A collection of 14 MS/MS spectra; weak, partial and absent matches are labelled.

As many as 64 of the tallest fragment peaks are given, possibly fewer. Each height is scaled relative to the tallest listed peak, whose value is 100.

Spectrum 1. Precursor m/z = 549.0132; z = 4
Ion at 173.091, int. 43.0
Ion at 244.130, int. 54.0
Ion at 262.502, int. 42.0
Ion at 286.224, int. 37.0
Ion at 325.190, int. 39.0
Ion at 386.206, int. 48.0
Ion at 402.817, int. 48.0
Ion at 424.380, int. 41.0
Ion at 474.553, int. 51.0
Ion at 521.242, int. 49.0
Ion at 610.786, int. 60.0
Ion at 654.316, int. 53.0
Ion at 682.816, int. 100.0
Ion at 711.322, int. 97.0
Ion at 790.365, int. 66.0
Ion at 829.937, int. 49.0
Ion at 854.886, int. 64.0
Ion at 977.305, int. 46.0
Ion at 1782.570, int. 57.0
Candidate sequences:
#1 AATAAVEGTGGSGGGPHHHHQTR: 0.90
Peak assignments: 610.786: y11 2+, 654.316: y12 2+, 682.816: y13 2+, 711.322: y14 2+, 474.553: y14 3+, 790.365: y16 2+, 854.886: y17 2+, 244.130: b3, 386.206: b5, 173.091: int. AT

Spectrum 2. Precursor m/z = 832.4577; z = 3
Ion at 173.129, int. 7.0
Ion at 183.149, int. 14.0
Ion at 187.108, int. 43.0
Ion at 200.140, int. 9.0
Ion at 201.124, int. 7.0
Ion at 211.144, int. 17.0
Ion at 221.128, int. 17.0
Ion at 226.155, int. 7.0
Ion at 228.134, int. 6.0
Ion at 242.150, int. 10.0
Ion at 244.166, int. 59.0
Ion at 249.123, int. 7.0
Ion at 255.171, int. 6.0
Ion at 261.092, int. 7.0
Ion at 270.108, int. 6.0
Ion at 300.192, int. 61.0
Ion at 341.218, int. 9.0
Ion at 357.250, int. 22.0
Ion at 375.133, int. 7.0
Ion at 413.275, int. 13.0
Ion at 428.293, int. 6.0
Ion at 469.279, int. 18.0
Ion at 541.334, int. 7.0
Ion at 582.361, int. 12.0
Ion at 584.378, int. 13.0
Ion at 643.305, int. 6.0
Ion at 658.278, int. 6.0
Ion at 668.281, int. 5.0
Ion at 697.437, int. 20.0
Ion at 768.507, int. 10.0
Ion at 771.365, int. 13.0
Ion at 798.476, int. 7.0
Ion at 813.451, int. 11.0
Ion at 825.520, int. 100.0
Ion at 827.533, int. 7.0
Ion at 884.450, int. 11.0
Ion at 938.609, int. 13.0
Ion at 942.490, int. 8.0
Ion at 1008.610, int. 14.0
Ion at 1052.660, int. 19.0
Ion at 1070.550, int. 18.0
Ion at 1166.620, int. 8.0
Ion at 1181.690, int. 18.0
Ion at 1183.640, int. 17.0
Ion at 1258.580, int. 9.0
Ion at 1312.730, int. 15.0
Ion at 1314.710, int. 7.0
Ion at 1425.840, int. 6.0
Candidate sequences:
#1 SVLLGASNAEQLMENIGAIQVLPK: 0.99
Peak assignments: 244.166: y2, 357.250: y3, 584.378: y5, 825.520: y8, 938.609: y9, 1181.690: y11, 1312.730: y12, 187.108: b2, 300.192: b3, 413.275: b4, 541.334: b6, 813.451: b9, 942.490: b10, 1070.550: b11, 1183.640: b12, 226.155: y2-H2O, 183.149: int. LP-CO, 200.140: int. NI-CO, 211.144: int. LP, 228.134: int. NI, 242.150: int. QL, 261.092: int. ME, 341.218: int. IQV, 375.133: int. MEN

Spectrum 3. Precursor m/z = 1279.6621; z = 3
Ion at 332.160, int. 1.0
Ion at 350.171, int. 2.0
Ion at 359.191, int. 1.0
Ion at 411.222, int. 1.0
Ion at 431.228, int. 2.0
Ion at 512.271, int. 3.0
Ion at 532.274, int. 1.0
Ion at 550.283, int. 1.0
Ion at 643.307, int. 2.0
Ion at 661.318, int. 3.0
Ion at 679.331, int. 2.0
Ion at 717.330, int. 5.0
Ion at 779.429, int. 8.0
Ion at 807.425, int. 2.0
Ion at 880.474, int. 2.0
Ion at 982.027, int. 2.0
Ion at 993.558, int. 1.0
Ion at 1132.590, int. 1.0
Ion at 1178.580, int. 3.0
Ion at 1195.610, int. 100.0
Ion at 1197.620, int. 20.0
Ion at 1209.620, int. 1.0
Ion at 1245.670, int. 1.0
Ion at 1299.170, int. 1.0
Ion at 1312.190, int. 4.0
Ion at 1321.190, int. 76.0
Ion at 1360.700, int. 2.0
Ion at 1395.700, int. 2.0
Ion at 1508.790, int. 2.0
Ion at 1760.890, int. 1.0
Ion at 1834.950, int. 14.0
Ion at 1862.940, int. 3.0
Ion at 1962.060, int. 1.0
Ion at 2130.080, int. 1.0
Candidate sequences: not identified

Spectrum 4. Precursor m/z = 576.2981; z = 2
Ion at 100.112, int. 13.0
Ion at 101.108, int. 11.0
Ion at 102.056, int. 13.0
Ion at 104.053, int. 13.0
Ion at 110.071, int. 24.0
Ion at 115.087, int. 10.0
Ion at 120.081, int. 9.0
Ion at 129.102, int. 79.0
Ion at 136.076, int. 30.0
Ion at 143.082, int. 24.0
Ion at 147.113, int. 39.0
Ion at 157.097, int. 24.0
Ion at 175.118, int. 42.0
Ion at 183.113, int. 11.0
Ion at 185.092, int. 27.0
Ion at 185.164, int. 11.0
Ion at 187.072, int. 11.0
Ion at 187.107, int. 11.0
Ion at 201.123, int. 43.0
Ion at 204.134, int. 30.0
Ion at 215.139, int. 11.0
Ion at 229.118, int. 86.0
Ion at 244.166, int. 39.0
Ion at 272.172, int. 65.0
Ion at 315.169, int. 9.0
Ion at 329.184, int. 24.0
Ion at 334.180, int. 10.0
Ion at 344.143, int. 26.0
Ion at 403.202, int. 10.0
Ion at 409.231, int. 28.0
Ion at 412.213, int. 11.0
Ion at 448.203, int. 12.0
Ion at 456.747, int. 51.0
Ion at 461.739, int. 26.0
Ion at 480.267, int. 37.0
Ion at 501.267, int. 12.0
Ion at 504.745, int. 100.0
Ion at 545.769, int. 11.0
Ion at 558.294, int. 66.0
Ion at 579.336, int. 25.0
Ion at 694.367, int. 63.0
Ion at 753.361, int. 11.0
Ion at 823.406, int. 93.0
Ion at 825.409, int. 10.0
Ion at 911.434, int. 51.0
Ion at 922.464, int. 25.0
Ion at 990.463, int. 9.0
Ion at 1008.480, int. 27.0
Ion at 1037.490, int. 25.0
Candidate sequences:
#1 LDVEDVAHPR as its M+1 isotope: 0.99
Peak assignments: 175.118: y1, 272.172: y2, 409.231: y3, 480.267: y4, 579.336: y5, 694.367: y6, 823.406: y7, 412.213: y7 2+, 922.464: y8, 461.739: y8 2+, 1037.490: y9, 229.118: b2, 403.202: y7-H2O 2+, 201.123: a2, 344.143: int. DVE, 102.056: E immonium, 110.071: H immonium

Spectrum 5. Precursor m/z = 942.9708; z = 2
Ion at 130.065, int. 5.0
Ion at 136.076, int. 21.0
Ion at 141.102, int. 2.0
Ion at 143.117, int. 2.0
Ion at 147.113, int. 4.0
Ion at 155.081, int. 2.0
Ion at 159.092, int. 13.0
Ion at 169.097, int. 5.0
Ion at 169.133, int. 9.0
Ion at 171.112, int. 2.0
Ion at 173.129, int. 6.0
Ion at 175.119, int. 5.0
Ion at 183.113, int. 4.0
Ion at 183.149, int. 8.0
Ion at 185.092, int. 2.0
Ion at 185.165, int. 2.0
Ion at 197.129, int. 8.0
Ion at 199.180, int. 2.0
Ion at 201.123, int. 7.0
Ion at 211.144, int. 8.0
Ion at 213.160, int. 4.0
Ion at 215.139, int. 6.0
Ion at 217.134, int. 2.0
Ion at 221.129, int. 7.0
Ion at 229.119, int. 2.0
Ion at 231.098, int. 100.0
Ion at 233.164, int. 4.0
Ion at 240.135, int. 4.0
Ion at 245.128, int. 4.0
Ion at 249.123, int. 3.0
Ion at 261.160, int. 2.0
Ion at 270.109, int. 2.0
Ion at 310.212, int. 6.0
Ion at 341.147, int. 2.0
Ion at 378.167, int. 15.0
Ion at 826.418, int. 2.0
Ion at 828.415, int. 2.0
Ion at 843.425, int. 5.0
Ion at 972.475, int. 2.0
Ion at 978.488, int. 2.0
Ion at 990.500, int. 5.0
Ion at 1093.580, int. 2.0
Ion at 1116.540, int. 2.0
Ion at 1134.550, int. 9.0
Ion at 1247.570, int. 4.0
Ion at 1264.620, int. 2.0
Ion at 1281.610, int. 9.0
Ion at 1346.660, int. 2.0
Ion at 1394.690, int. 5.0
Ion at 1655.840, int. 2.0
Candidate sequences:
#1 VGIEGSNSVFSGFLLFPD: 0.90
Peak assignments: 231.098: y2, 378.167: y3, 843.425: b9, 990.500: b10, 1134.550: b12, 1281.610: b13, 1394.690: b14, 972.475: b10-H2O, 1116.540: b12-H2O, 143.117: int. GI-CO, 171.112: int. GI, 217.134: int. FP-CO, 233.164: int. FL-CO, 245.128: int. FP, 261.160: int. FL

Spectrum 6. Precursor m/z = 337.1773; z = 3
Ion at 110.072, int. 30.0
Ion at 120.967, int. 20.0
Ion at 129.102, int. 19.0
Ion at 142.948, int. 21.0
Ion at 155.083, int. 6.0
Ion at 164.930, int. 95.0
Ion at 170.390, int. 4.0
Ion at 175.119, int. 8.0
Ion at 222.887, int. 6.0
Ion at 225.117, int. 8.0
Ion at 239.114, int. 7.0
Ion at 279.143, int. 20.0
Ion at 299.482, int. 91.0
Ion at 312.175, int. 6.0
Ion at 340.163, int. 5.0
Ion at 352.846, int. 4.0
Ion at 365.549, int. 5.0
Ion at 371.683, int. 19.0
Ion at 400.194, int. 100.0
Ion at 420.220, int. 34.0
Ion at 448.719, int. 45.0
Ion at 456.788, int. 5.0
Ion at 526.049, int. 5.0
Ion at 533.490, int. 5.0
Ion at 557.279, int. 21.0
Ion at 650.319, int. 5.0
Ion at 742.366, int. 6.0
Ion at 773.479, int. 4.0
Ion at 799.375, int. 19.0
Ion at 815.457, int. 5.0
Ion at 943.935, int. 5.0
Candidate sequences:
#1 LPGGGAHGSTR: 0.99
Peak assignments: 175.119: y1, 420.220: y4, 557.279: y5, 279.143: y5 2+, 742.366: y8, 371.683: y8 2+, 799.375: y9, 400.194: y9 2+, 448.719: y10 2+, 299.482: y10 3+, 155.083: int. PG, 340.163: int. PGGGA, 110.072: H immonium

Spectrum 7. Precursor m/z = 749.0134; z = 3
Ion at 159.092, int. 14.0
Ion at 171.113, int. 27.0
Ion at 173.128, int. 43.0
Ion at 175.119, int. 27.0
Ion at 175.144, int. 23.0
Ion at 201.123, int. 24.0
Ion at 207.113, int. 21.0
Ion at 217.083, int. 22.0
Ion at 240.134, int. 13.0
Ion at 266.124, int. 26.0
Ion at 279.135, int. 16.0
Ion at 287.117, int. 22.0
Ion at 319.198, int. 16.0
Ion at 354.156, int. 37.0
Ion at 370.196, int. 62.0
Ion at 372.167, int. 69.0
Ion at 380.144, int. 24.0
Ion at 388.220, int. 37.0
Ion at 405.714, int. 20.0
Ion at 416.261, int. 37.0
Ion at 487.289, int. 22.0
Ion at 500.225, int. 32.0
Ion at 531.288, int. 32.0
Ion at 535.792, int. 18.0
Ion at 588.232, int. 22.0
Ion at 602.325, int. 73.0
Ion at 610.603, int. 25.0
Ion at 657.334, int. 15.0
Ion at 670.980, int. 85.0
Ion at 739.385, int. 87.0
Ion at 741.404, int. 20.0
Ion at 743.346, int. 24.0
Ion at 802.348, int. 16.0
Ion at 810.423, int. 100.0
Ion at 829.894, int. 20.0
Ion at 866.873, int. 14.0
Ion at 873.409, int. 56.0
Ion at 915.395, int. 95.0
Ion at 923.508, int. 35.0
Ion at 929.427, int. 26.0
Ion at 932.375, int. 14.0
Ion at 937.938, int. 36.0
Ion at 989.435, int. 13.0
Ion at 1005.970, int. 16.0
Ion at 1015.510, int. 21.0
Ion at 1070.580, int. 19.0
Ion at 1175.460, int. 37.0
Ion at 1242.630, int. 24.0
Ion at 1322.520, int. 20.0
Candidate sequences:
#1 SFHQSSEEAGDFLAHADLQR: 0.99
Peak assignments: 175.119: y1, 416.261: y3, 531.288: y4, 602.325: y5, 739.385: y6, 370.196: y6 2+, 810.423: y7, 405.714: y7 2+, 923.508: y8, 1070.580: y9, 535.792: y9 2+, 1242.630: y11, 657.334: y12 2+, 829.894: y15 2+, 873.409: y16 2+, 1005.970: y18 2+, 670.980: y18 3+, 372.167: b3, 500.225: b4, 932.375: b8, 1175.460: b11, 588.232: b11 2+, 1322.520: b12, 915.395: b17 2+, 354.156: b3-H2O, 207.113: a2, 743.346: parent-NH3 3+, 217.083: int. SE, 266.124: int. HQ

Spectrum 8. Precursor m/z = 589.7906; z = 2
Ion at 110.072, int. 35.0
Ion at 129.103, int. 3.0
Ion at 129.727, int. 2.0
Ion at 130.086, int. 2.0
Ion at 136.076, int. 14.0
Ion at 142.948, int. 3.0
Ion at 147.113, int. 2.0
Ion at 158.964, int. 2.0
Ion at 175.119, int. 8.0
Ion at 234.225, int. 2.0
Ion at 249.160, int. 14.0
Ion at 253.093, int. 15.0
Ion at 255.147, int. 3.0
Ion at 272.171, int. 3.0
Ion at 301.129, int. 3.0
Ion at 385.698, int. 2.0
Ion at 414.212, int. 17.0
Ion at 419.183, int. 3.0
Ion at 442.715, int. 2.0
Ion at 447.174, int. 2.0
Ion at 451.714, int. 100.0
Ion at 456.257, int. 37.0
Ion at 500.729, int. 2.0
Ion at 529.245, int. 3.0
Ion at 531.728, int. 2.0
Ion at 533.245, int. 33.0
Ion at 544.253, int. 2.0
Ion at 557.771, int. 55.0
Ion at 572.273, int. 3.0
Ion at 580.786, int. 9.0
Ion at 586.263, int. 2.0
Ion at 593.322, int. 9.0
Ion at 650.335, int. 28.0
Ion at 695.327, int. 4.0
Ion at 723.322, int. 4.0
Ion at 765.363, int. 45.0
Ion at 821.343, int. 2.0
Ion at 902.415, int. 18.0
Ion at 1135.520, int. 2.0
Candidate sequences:
#1 LYHN[+0.9840]GHPSPR: 0.99
Peak assignments: 175.119: y1, 272.171: y2, 456.257: y4, 593.322: y5, 650.335: y6, 765.363: y7, 902.415: y8, 451.714: y8 2+, 533.245: y9 2+, 414.212: b3, 529.245: b4, 586.263: b5, 723.322: b6, 255.147: y2-NH3, 442.715: y8-H2O 2+, 249.160: a2, 695.327: a6, 580.786: parent-H2O 2+, 253.093: int. HN[+0.9840], 301.129: int. YH, 447.174: int. HN[+0.9840]GH, 110.072: H immonium, 136.076: Y immonium

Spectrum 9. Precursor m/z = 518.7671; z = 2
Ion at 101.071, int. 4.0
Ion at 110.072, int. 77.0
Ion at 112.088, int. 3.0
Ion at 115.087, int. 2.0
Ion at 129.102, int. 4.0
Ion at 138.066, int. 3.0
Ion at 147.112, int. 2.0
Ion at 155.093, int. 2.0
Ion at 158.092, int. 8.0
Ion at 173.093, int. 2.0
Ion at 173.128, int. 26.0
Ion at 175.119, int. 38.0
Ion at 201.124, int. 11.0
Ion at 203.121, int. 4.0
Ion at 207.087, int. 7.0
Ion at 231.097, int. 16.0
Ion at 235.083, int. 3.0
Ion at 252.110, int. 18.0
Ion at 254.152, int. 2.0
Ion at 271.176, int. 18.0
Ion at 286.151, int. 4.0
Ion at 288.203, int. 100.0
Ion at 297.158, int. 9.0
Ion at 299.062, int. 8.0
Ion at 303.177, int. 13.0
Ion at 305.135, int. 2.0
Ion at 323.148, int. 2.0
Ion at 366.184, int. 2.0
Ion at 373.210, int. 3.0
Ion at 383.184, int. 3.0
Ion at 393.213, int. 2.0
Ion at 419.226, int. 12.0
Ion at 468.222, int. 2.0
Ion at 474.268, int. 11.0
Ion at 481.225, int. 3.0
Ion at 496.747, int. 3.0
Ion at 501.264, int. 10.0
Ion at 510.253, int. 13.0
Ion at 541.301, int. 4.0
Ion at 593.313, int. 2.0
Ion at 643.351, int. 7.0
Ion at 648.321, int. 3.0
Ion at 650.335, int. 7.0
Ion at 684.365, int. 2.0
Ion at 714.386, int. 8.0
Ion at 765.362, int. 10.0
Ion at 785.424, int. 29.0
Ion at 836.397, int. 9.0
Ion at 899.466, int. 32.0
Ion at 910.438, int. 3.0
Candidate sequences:
#1 HNAAGLNSPR: 0.99
Peak assignments: 175.119: y1, 643.351: y6, 714.386: y7, 785.424: y8, 393.213: y8 2+, 899.466: y9, 252.110: b2, 323.148: b3, 765.362: b8, 383.184: b8 2+, 158.092: y1-NH3, 235.083: b2-NH3, 305.135: b3-H2O, 510.253: parent-NH3 2+, 110.072: H immonium, 112.088: R-NH3 immonium

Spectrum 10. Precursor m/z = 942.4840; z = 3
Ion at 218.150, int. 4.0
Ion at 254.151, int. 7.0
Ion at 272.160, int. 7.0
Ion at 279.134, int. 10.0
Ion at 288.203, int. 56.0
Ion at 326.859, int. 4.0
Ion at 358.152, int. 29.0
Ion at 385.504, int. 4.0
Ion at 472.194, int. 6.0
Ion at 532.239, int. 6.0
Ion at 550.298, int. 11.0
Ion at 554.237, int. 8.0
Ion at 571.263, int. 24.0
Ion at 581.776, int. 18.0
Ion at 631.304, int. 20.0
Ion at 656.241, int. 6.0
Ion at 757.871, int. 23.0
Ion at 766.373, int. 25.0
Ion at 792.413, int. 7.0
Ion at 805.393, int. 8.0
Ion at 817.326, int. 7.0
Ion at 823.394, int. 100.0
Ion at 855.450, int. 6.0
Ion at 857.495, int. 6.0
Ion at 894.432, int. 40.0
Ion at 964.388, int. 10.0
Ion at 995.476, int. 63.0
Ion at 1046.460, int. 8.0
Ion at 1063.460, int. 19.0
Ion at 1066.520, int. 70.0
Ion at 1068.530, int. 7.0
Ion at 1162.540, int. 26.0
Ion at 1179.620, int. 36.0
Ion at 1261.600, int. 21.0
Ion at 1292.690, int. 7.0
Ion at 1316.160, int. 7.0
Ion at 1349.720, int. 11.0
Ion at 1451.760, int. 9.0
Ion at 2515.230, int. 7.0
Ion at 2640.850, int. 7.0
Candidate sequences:
#1 NGWNVMDFVVVLTGILATAGTDFDLR as its M+1 isotope: 0.99
Peak assignments: 288.203: y2, 550.298: y4, 766.373: y6, 823.394: y7, 894.432: y8, 995.476: y9, 1066.520: y10, 1179.620: y11, 1292.690: y12, 1349.720: y13, 358.152: b3, 472.194: b4, 571.263: b5, 817.326: b7, 964.388: b8, 1063.460: b9, 1162.540: b10, 1261.600: b11, 805.393: y7-H2O, 554.237: b5-NH3, 1046.460: b9-NH3, 254.151: int. LTG-H2O, 272.160: int. LTG

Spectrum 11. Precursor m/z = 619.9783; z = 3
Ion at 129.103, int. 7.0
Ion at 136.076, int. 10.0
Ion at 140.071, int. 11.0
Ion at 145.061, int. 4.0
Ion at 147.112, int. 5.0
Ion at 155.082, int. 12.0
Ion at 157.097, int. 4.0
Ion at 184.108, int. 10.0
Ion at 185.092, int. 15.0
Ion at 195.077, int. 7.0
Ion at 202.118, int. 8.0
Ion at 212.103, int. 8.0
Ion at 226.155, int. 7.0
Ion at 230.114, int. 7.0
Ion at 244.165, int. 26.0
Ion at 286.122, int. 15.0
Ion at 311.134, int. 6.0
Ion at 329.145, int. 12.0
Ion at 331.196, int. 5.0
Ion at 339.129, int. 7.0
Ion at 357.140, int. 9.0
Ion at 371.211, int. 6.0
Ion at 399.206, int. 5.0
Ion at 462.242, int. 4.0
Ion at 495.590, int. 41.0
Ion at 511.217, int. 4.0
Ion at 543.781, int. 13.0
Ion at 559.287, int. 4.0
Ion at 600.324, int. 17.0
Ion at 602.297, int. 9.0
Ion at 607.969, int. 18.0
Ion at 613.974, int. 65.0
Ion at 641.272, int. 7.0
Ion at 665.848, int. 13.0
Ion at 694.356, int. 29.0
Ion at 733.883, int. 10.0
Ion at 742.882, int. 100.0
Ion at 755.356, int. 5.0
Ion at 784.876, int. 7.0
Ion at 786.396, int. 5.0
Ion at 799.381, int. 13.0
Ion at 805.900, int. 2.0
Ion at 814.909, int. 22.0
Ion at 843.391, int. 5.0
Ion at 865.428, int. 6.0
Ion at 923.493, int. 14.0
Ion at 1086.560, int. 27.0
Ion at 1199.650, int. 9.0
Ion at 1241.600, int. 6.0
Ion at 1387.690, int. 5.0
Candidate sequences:
#1 QTGSPGMIYSTR[+28.0313]YGSPK: 0.85
#2 anything else: 0.15
Peak assignments: 147.112: y1, 244.165: y2, 331.196: y3, 923.493: y8, 462.242: y8 2+, 1086.560: y9, 543.781: y9 2+, 1199.650: y10, 600.324: y10 2+, 665.848: y11 2+, 1387.690: y12, 694.356: y12 2+, 742.882: y13 2+, 786.396: y14 2+, 814.909: y15 2+, 865.428: y16 2+, 230.114: b2, 129.103: y1-H2O, 226.155: y2-H2O, 157.097: y3-H2O 2+, 733.883: y13-H2O 2+, 805.900: y15-H2O 2+, 212.103: b2-H2O, 357.140: b4-NH3, 511.217: b6-NH3, 641.272: b7-H2O, 755.356: b14-H2O 2+, 799.381: b15-NH3 2+, 202.118: a2, 613.974: parent-H2O 3+, 145.061: int. GS, 155.082: int. PG, 185.092: int. SP, 286.122: int. PGM, 399.206: int. PGMI, 136.076: Y immonium

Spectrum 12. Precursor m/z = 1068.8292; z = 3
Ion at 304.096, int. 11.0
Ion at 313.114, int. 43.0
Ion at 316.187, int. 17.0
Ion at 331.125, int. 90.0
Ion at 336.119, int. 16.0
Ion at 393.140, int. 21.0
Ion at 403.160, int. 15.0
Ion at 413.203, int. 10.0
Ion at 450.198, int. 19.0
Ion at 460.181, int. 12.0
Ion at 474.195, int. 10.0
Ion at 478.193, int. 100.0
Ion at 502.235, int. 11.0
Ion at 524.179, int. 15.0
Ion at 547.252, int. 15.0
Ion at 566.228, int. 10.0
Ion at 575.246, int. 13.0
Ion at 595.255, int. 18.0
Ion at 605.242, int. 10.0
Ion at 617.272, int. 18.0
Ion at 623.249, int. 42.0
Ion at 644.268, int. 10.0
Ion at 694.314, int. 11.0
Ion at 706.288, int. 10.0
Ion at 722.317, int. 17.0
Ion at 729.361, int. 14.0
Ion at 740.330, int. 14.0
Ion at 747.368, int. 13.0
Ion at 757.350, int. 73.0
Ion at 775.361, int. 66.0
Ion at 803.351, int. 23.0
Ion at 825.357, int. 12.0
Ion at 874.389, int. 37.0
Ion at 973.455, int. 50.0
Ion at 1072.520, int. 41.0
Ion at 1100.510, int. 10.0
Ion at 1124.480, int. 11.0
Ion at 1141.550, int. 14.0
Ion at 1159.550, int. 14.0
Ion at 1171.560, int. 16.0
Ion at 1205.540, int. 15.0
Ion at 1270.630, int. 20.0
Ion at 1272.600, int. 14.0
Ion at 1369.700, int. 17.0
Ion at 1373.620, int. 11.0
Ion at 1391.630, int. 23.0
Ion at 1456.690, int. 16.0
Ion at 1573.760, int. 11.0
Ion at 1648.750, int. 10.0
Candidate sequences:
#1 DSQFPSIPDAFWWAVVSMTTVGYGDMVPT: 0.90
Peak assignments: 316.187: y3, 331.125: b3, 478.193: b4, 575.246: b5, 775.361: b7, 1205.540: b11, 1391.630: b12, 1648.750: b14, 313.114: b3-H2O, 460.181: b4-H2O, 644.268: b6-H2O, 757.350: b7-H2O, 1373.620: b12-H2O, 450.198: a4, 547.252: a5, 747.368: a7, 304.096: int. GDM, 336.119: int. YGD, 393.140: int. GYGD, 413.203: int. SIPD, 617.272: int. PDAFW, 803.351: int. PDAFWW

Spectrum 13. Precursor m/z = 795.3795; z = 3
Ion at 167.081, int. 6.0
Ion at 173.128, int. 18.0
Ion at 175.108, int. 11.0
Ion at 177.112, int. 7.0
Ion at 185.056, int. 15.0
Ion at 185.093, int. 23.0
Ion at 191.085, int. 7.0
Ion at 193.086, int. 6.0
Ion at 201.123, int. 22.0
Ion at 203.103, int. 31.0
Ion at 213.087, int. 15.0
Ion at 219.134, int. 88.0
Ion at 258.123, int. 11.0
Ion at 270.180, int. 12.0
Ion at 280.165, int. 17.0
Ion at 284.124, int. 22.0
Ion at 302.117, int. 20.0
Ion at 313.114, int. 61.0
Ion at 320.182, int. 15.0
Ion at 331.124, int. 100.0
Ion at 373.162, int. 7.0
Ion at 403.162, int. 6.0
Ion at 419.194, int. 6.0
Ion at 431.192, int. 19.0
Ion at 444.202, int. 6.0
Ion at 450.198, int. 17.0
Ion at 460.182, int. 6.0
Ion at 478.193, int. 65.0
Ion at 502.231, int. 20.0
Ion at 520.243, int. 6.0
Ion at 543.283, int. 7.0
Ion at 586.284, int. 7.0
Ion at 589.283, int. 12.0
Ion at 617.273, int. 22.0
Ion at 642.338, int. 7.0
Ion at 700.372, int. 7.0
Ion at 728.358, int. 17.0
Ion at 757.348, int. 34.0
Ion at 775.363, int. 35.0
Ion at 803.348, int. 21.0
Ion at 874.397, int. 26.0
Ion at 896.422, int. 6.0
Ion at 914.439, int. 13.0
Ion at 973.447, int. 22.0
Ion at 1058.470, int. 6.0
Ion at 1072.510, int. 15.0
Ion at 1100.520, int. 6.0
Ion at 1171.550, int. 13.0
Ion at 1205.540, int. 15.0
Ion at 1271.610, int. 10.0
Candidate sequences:
#1 DSQFPSIPDAFWWAVVSMTTV: 0.90
Peak assignments: 219.134: y2, 320.182: y3, 331.124: b3, 478.193: b4, 775.363: b7, 1058.470: b10, 1205.540: b11, 201.123: y2-H2O, 520.243: y5-H2O, 185.056: b2-H2O, 313.114: b3-H2O, 460.182: b4-H2O, 757.348: b7-H2O, 450.198: a4, 167.081: int. PS-H2O, 175.108: int. TT-CO, 185.093: int. PS, 203.103: int. TT, 213.087: int. PD, 258.123: int. WA, 270.180: int. AVV, 284.124: int. PDA, 419.194: int. VSMT, 431.192: int. PDAF, 444.202: int. WWA, 617.273: int. PDAFW, 803.348: int. PDAFWW

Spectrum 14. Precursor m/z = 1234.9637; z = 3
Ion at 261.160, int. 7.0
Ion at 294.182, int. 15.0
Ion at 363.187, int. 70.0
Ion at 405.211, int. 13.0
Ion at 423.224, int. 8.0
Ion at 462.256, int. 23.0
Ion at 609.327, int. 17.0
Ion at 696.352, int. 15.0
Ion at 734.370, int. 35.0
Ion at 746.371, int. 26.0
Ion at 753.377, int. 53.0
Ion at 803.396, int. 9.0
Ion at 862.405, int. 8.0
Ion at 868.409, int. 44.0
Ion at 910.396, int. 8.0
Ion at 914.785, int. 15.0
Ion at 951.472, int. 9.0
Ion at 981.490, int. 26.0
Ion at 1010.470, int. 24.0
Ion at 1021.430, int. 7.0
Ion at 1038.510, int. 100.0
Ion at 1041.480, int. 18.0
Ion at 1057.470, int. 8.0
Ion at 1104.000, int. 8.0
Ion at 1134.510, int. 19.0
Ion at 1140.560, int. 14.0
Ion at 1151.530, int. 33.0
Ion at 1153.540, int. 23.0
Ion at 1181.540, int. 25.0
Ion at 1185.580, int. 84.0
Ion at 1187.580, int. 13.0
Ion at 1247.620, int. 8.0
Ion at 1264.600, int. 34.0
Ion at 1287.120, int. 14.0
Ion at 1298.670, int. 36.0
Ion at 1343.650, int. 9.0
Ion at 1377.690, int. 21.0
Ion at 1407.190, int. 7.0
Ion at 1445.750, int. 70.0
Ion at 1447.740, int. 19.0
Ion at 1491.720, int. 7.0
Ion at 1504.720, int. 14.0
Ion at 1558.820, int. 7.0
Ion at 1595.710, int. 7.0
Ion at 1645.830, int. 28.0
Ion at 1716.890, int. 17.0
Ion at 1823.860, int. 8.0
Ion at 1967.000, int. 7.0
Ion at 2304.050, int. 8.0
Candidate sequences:
#1 MSSPYMNNLIILGGMLSYASIFLFGLDGSFVSEK as its M+1 isotope: 0.90
Peak assignments: 363.187: y3, 462.256: y4, 609.327: y5, 696.352: y6, 753.377: y7, 868.409: y8, 981.490: y9, 1038.510: y10, 1185.580: y11, 1298.670: y12, 1445.750: y13, 1558.820: y14, 1645.830: y15, 1716.890: y16, 1967.000: y18, 1151.530: b10, 1264.600: b11, 1377.690: b12, 1491.720: b14, 1021.430: b9-NH3, 1134.510: b10-NH3, 261.160: int. IF

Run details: This one is from Mus musculus. Peptides were produced with trypsin as the protease. Acquisition instrument: Q Exactive.